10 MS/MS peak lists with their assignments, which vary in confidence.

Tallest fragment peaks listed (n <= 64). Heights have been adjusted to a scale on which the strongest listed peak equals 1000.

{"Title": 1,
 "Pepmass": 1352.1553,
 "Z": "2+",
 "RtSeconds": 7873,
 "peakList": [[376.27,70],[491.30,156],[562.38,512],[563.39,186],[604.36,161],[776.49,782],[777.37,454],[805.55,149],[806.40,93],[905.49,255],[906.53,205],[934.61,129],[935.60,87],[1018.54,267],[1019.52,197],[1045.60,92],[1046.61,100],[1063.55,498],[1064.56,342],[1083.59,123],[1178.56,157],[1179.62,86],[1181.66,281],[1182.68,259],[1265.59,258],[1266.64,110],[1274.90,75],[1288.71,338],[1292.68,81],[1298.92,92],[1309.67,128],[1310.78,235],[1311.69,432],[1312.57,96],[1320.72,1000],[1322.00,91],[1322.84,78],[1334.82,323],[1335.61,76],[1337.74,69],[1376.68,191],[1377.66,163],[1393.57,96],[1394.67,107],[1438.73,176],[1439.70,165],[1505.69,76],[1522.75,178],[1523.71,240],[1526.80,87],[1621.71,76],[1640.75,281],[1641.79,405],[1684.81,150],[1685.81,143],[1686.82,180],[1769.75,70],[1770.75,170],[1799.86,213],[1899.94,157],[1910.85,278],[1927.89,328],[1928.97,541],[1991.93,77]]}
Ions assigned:
  376.27 y1
  491.30 b2
  562.38 y3
  563.39 y3 13C
  604.36 b3
  776.49 b5
  777.37 b5 13C
  805.55 y5
  806.40 y5 13C
  905.49 b6
  934.61 y6
  935.60 y6 13C
  1018.54 b7
  1019.52 b7 13C
  1045.60 y7-H2O
  1046.61 y7-NH3
  1063.55 y7
  1064.56 y7 13C
  1178.56 y8
  1179.62 y8 13C
  1181.66 b8
  1182.68 b8 13C
  1265.59 y9
  1266.64 y9 13C
  1292.68 b9-H2O
  1310.78 b9
  1376.68 y10-NH3
  1377.66 y10-NH3 13C
  1393.57 y10
  1438.73 b10
  1439.70 b10 13C
  1505.69 y11-NH3
  1522.75 y11
  1640.75 b12
  1685.81 y12
  1686.82 y12 13C
  1769.75 b13
  1910.85 y14-NH3
  1927.89 y14
Potential peptides:
  (tmt)-NFLGDELYEQSDEEQDSVK(tmt) [0.99]
PTMs: a TMT 6/10/11-plex tag on the N-terminus and a TMT 6/10/11-plex tag on K19

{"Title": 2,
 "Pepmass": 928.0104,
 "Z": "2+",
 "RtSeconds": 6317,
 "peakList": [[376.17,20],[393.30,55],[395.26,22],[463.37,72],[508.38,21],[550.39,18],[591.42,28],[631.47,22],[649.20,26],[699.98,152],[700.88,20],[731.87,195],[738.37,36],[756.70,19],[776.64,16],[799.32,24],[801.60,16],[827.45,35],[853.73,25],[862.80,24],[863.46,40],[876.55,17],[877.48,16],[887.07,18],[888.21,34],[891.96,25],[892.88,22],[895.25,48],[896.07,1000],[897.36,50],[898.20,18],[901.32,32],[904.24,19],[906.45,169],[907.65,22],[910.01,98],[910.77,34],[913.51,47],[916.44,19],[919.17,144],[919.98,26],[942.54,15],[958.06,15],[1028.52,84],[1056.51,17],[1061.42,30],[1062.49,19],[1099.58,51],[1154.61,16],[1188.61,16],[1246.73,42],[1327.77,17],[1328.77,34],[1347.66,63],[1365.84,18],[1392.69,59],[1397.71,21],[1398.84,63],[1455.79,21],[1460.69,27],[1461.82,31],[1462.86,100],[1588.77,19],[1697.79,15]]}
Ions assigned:
  376.17 y1
  393.30 b1
  463.37 y2
  631.47 y4-H2O
  649.20 y4
  731.87 y12²⁺
  799.32 b5
  897.36 y6
  898.20 y6 13C
  1347.66 y11-NH3
  1460.69 b12-H2O
  1461.82 y12
Potential peptides:
  (tmt)-YPPIVASM(ox)TADSK(tmt) selected as M+1 [0.99]
PTMs: a TMT 6/10/11-plex tag on the N-terminus, oxidation on M8 and a TMT 6/10/11-plex tag on K13

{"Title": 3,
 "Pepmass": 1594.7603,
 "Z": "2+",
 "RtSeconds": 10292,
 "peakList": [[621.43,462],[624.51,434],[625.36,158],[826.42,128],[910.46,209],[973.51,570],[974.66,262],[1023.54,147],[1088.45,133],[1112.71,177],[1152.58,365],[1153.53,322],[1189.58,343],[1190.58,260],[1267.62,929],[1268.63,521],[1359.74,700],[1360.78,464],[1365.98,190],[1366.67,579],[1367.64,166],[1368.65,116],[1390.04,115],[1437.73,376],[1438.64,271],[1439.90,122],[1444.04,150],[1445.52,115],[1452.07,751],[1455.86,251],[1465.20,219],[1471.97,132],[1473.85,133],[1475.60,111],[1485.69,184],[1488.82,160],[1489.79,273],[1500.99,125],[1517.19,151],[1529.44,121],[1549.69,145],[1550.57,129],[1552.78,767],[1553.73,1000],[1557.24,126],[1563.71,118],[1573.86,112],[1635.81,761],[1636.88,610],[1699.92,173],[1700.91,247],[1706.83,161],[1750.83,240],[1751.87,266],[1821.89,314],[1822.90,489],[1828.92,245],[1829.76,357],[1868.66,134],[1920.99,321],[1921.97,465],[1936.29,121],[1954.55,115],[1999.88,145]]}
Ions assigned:
  621.43 b3
  624.51 y3
  625.36 y3 13C
  826.42 y5
  910.46 b5
  973.51 y6
  974.66 y6 13C
  1023.54 b6
  1088.45 y7
  1152.58 b7
  1153.53 b7 13C
  1189.58 y8
  1190.58 y8 13C
  1267.62 b8
  1268.63 b8 13C
  1359.74 y10
  1360.78 y10 13C
  1366.67 b9
  1367.64 b9 13C
  1437.73 b10
  1438.64 b10 13C
  1488.82 y11
  1552.78 b11
  1635.81 y12
  1636.88 y12 13C
  1699.92 b12
  1750.83 y13
  1751.87 y13 13C
  1821.89 y14
  1828.92 b13
  1920.99 y15
  1921.97 y15 13C
Potential peptides:
  (tmt)-IYDC(cam)ELEDVADFEGLTDFSDTFK(tmt) selected as M+1 [0.99]
PTMs: a TMT 6/10/11-plex tag on the N-terminus, carbamidomethylation on C4 and a TMT 6/10/11-plex tag on K23

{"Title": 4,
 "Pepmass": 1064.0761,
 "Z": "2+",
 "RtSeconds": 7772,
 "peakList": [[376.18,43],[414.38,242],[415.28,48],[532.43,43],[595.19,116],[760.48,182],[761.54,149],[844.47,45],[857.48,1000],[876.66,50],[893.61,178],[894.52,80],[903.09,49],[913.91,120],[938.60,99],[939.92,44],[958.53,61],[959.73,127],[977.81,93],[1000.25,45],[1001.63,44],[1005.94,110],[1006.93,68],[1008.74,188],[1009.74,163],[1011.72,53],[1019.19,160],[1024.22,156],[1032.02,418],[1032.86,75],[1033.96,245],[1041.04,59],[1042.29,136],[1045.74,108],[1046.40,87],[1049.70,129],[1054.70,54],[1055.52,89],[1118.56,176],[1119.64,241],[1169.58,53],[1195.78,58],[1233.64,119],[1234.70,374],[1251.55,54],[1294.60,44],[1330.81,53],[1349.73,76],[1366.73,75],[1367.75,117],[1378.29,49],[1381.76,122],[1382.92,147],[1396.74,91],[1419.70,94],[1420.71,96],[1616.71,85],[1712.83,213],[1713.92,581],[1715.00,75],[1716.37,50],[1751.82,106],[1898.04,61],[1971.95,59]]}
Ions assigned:
  376.18 y1
  414.38 b2
  415.28 b2 13C
  532.43 y3
  760.48 y5 or b6-H2O
  844.47 y6-NH3
  893.61 b7
  894.52 b7 13C
  913.91 y15²⁺
  958.53 y7
  1008.74 b8
  1054.70 parent-H2O²⁺
  1055.52 parent-NH3²⁺
  1118.56 y8
  1233.64 y9
  1330.81 y10-H2O
  1349.73 b11-NH3
  1366.73 b11
  1419.70 y11
  1420.71 y11 13C
  1712.83 y14
Potential peptides:
  (tmt)-ALPPVADDC(cam)PTPMGVK(tmt) selected as M+1 [0.98]
PTMs: a TMT 6/10/11-plex tag on the N-terminus, carbamidomethylation on C9 and a TMT 6/10/11-plex tag on K16

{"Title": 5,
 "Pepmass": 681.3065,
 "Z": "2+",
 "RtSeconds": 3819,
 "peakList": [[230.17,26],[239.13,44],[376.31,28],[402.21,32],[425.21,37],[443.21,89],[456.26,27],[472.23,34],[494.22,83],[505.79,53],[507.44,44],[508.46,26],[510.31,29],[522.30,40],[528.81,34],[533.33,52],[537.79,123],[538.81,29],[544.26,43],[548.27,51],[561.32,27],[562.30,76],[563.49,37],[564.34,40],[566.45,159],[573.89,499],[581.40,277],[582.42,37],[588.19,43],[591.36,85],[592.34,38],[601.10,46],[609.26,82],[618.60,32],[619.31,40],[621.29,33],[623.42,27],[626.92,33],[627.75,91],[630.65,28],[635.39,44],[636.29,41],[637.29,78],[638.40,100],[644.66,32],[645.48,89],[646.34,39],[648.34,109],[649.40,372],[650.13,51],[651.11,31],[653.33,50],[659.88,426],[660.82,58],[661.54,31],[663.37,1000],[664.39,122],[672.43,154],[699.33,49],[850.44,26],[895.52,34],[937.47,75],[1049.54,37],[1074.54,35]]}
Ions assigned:
  402.21 y3
  425.21 b3
  494.22 b4-H2O
  537.79 y8²⁺ or b8²⁺
  672.43 parent-H2O²⁺
  850.44 y6
  937.47 y7
Potential peptides:
  TWHSWM(ox)DNIR [0.80]

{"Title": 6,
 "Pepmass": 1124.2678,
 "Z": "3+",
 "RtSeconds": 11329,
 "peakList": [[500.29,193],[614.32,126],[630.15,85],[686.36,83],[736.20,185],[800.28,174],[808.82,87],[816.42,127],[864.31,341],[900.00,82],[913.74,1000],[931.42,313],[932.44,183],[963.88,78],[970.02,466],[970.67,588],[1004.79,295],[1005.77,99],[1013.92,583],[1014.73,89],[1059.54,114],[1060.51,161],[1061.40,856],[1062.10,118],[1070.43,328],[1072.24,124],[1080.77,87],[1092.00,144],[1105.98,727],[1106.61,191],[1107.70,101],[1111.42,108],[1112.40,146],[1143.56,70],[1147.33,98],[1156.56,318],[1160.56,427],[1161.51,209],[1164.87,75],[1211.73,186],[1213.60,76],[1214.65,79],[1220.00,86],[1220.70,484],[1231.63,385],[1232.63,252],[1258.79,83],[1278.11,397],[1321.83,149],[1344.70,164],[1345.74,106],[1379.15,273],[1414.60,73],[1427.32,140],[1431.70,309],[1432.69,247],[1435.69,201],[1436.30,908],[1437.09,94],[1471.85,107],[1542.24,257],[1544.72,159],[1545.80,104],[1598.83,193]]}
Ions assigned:
  500.29 y4
  614.32 y5
  630.15 b7²⁺
  686.36 b8²⁺
  736.20 b9²⁺
  816.42 y7
  931.42 y8
  932.44 y8 13C
  970.67 b13²⁺
  1013.92 b14²⁺
  1059.54 y9
  1062.10 b15-NH3²⁺ or b15-H2O²⁺
  1070.43 b15²⁺
  1105.98 b16²⁺
  1143.56 y10-NH3
  1156.56 b17²⁺
  1160.56 y10
  1161.51 y10 13C
  1211.73 b18-H2O²⁺
  1213.60 y11-H2O
  1214.65 y11-NH3
  1220.70 b18²⁺
  1231.63 y11
  1232.63 y11 13C
  1258.79 b7
  1278.11 b19²⁺
  1321.83 b20²⁺
  1344.70 y12
  1345.74 y12 13C
  1379.15 b21²⁺
  1414.60 y13-NH3
  1427.32 b22-H2O²⁺
  1431.70 y13
  1432.69 y13 13C
  1436.30 b22²⁺
  1542.24 b24²⁺
  1544.72 y14
  1545.80 y14 13C
  1598.83 b25²⁺
Potential peptides:
  (tmt)-K(tmt)PSETQELVQ(deam)QVLSLATQDSDNPDLR [0.60]
  (tmt)-K(tmt)PSETQ(deam)ELVQQVLSLATQDSDNPDLR [0.15]
  (tmt)-K(tmt)PSETQELVQQ(deam)VLSLATQDSDNPDLR [0.15]

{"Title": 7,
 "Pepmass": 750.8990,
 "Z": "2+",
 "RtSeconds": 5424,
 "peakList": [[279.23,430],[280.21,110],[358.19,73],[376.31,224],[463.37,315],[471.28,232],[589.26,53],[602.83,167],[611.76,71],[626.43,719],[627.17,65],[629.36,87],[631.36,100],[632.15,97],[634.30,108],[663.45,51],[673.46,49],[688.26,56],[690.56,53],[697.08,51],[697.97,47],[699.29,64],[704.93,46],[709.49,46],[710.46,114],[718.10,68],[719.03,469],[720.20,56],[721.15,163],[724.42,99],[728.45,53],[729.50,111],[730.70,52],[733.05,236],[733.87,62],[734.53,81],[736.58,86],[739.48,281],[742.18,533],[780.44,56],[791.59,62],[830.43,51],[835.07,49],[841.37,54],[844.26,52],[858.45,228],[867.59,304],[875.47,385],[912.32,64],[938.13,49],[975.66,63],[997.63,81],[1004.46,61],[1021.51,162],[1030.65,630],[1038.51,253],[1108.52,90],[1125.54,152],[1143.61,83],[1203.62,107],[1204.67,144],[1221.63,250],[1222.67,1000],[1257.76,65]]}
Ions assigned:
  358.19 b3
  376.31 y1
  463.37 y2
  471.28 b4
  626.43 y3
  629.36 y8²⁺
  634.30 b5
  739.48 y4
  742.18 parent-H2O²⁺
  858.45 b7-NH3
  867.59 y5
  875.47 b7
  1021.51 b8-NH3
  1030.65 y6
  1038.51 b8
  1108.52 b9-NH3
  1125.54 b9
  1143.61 y7
  1257.76 y8
Potential peptides:
  NENIYQIYSK(tmt) [0.99]
PTMs: a TMT 6/10/11-plex tag on K10

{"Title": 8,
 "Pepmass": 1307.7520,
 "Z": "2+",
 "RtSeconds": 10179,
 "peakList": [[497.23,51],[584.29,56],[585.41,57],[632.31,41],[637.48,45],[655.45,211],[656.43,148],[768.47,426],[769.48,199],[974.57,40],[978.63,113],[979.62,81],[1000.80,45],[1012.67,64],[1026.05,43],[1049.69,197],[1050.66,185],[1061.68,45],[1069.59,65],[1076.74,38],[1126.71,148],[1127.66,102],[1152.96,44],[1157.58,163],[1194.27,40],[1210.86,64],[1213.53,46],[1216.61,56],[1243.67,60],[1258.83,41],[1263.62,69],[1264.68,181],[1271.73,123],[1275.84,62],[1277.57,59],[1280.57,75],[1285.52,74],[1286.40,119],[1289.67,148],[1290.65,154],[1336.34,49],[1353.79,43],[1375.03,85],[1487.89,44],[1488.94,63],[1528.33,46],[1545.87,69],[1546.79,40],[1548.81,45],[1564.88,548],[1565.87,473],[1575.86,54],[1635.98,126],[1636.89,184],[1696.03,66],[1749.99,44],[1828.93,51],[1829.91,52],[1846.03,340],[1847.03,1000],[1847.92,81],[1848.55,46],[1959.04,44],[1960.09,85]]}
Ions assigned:
  497.23 b3
  584.29 b4
  632.31 y6
  637.48 b5-H2O
  655.45 b5
  768.47 b6
  769.48 b6 13C
  978.63 b8
  979.62 b8 13C
  1012.67 y10
  1049.69 b9
  1069.59 y11
  1126.71 y12
  1127.66 y12 13C
  1157.58 y24²⁺
  1243.67 b11-NH3
  1353.79 y14
  1487.89 b13
  1564.88 y16
  1565.87 y16 13C
  1635.98 y17
  1828.93 y19-NH3
  1829.91 y19-NH3 13C
  1846.03 y19
  1959.04 y20
Potential peptides:
  (tmt)-APVSALPLAPNNLGGGPIILGAESR selected as M+1 [0.95]
  (tmt)-APVSALPLAPN(deam)NLGGGPIILGAESR [0.05]
PTMs: a TMT 6/10/11-plex tag on the N-terminus

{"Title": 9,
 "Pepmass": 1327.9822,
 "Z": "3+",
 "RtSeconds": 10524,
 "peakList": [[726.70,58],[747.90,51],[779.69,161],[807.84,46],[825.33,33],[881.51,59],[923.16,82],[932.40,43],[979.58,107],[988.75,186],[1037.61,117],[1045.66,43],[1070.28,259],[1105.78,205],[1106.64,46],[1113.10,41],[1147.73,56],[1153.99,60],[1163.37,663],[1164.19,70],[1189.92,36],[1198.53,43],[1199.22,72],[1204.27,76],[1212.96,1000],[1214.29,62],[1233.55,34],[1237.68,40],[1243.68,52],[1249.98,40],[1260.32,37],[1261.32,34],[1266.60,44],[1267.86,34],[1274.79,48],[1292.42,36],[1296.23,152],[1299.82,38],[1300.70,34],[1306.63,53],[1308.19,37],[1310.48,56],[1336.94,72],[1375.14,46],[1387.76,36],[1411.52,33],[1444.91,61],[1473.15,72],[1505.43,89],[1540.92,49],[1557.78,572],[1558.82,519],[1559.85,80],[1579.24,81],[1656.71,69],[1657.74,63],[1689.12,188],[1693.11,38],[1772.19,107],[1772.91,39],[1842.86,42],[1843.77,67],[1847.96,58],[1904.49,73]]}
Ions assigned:
  825.33 y7
  881.51 b14²⁺
  979.58 b16-H2O²⁺
  988.75 b16²⁺
  1037.61 b8
  1070.28 b17²⁺
  1105.78 b18²⁺
  1163.37 b19²⁺
  1212.96 b20²⁺
  1233.55 y10
  1336.94 b11
  1444.91 y24²⁺
  1473.15 y25²⁺
  1579.24 b26²⁺
  1689.12 b28²⁺
  1772.91 y15
  1843.77 y16
  1847.96 b31²⁺
  1904.49 b32²⁺
Potential peptides:
  (tmt)-HGVITGQDGIEDYFTLYADVPLN(deam)NM(ox)FGYSTELR [0.55]
  (tmt)-HGVITGQDGIEDYFTLYADVPLNNM(ox)FGYSTELR selected as M+1 [0.30]

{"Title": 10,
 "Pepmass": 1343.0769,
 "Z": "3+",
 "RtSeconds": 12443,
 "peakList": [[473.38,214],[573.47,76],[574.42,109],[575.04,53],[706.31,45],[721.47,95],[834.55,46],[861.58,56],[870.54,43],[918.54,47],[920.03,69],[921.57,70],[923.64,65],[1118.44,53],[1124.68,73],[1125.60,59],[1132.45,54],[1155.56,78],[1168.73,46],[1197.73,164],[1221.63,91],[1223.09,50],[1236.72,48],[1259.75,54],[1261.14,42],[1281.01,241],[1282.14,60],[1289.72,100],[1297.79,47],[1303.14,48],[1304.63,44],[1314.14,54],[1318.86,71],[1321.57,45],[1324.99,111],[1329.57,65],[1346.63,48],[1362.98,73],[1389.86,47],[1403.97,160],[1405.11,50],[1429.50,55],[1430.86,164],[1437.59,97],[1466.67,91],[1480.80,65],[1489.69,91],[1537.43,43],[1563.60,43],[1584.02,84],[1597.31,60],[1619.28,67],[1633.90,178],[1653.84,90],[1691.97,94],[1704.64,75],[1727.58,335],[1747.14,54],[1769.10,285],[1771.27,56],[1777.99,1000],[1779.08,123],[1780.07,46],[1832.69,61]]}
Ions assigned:
  473.38 y2
  574.42 y3
  721.47 y4
  834.55 y5
  920.03 b14²⁺
  921.57 y6
  1168.73 y19²⁺
  1197.73 b19²⁺
  1221.63 b11
  1281.01 b21-H2O²⁺ or b21-NH3²⁺
  1289.72 b21²⁺
  1389.86 b23²⁺
  1403.97 y21²⁺
  1480.80 b25-H2O²⁺
  1489.69 b25²⁺
  1597.31 b27²⁺
  1633.90 y13
  1653.84 b28²⁺
  1691.97 b13
  1727.58 b29²⁺
  1769.10 b30-H2O²⁺
  1777.99 b30²⁺
Potential peptides:
  NPILWNVADVVIK(tmt)FPEEEAPSTVLSQSLFTPK(tmt) [0.90]
PTMs: a TMT 6/10/11-plex tag on K13 and a TMT 6/10/11-plex tag on K32

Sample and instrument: The analysed material came from Mus musculus. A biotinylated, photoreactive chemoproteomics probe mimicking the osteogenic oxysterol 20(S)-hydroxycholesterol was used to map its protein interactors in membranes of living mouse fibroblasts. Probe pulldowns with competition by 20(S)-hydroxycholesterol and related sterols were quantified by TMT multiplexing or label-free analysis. Biotinylated probe pulldowns from NIH3T3 cell lysates; on-bead reduction, alkylation and trypsin digestion; C18 stage-tip desalting; TMT6/TMT10 labelling or label-free; Orbitrap Eclipse with real-time search and Q Exactive HF. Recorded for this sample: strain: NIH3T3; material: cell lysate; extract: biotinylated 20(S)-hydroxycholesterol probe pulldown; method: TMT6plex labelling, real-time search. Enzyme: trypsin. Tandem mass spectra were obtained by CID. Fragments were measured at unit resolution, so match them within 0.5 m/z.